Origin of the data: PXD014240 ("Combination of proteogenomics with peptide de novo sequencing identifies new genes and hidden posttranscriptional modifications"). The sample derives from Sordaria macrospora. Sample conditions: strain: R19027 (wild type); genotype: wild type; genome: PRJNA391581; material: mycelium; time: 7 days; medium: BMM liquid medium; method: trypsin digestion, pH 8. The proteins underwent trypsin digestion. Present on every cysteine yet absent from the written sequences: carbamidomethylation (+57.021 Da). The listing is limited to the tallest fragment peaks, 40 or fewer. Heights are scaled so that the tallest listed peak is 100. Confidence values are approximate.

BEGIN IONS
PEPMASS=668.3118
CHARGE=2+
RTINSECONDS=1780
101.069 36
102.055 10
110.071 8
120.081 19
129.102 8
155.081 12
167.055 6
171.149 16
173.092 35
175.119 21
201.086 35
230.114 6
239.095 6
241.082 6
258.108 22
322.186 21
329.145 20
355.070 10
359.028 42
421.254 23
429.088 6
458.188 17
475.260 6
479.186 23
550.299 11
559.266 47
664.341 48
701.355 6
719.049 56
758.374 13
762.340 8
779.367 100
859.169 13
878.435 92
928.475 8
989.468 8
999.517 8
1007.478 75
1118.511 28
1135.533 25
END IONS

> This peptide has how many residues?
Peptide length = 11 residues.

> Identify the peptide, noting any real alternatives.
AEQEVDNEVFR (0.99)

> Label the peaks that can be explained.
779.367: y6, 878.435: y7, 1007.478: y8, 664.341: y5, 559.266: y9-H2O^2, 201.086: b2, 173.092: a2, 1118.511: y9-NH3, 1135.533: y9, 421.254: y3, 258.108: internal-EQ, 322.186: y2, 175.119: y1, 329.145: b3, 120.081: immonium F, 458.188: b4, 550.299: y4, 102.055: immonium E, 989.468: y8-H2O, 762.340: y6-NH3, 230.114: internal-EQ-CO

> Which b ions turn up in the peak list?
b2, b3 and b4.